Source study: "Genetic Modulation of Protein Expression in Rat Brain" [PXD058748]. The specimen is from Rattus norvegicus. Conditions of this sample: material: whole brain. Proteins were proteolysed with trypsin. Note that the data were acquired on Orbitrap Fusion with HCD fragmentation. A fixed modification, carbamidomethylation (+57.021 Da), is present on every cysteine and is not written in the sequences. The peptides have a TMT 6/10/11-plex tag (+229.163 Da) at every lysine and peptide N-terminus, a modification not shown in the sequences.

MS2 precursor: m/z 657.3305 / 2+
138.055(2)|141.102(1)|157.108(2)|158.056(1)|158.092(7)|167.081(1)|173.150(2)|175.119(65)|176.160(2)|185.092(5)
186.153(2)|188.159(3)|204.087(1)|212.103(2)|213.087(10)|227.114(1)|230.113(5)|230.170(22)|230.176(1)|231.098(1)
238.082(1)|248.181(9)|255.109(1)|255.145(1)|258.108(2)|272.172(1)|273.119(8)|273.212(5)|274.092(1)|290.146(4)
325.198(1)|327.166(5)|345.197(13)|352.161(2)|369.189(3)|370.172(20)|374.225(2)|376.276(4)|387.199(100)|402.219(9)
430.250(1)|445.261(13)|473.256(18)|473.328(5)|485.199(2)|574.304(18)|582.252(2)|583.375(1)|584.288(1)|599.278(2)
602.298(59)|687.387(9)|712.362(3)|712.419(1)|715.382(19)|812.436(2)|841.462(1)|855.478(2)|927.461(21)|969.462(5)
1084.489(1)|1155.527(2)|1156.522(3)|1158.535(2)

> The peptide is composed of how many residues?
10 residues.

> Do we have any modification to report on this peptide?
The answer is no.

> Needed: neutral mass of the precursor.
1312.646 Da, the result of (m/z minus 1.00728) times 2.

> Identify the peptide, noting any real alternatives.
DGAELPDPDR
Reliability: high, 99%

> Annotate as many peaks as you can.
157.11: y1-18, 158.09: y1-17, 175.12: y1, 185.09: int. PD-28, 213.09: int. PD, 230.17: intact tag, 258.11: int. GAE, 273.12: y2-17, 290.15: y2, 345.20: b1, 369.19: y3-18, 370.17: y3-17, 374.23: a2, 387.20: y3, 402.22: b2, 445.26: a3, 473.26: b3, 485.20: y4-17, 574.30: a4, 582.25: y5-17, 584.29: b4-18, 599.28: y5, 602.30: b4, 687.39: a5, 712.36: y6, 715.38: b5, 812.44: b6, 927.46: b7, 969.46: y9